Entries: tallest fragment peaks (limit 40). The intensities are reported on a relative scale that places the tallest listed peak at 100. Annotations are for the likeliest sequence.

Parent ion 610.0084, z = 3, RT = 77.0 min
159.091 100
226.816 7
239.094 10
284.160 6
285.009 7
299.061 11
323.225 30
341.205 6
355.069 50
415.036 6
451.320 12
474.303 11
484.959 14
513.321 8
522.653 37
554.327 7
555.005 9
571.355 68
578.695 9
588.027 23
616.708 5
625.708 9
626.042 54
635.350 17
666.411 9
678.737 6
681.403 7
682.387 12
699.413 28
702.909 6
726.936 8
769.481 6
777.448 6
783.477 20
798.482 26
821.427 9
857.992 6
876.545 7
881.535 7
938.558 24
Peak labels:
451.32  y1
666.41  y3
876.55  y5
635.35  b3
821.43  b4
159.09  W immonium
Leading candidate: [+304.2071]-AMQWMPISQK[+304.2071]
Conf.: 0.95
Theoretical neutral mass: 1827.0032 Da
Precursor error: +0.1 ppm
Bond coverage: 5 of 9
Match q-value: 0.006

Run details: Proteins were proteolysed with trypsin. Data acquired on Orbitrap Fusion Lumos.